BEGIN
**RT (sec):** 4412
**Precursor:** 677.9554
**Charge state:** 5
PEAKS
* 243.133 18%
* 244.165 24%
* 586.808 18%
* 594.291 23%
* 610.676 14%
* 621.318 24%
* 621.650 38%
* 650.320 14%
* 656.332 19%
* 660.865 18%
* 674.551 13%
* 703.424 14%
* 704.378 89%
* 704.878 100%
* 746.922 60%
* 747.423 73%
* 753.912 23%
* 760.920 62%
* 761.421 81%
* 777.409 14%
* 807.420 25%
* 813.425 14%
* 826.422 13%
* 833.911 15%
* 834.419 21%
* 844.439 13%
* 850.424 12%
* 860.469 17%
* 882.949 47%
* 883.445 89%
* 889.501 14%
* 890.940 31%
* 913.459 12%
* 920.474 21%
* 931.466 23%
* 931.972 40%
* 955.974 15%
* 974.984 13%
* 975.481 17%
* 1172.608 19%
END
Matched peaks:
860.469	y7
660.865	y11^2
753.912	y13^2
833.911	b13^2
890.940	b14^2
594.291	b14^3
656.332	b16^3
931.466	b15-18^2
931.972	b15-17^2
974.984	b16-18^2
975.481	b16-17^2
674.551	precursor-17^5
834.419	b13^2 M+1
Likeliest peptide: HNQRPTFRQMQLENVSVALEFLDRESIK
Posterior probability: 60%
Not ruled out: none

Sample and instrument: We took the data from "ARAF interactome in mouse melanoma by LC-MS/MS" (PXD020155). The biological source of the sample is Mus musculus. Sample details: strain: NRAS-mutated mouse melanoma cells; material: cultured melanoma cells; medium: HAM F-12 with 10% fetal bovine serum; extract: anti-ARAF immunoprecipitation, on-bead tryptic digest. Digestion enzyme: trypsin. Precursors were fragmented using HCD; instrument: Q Exactive HF-X.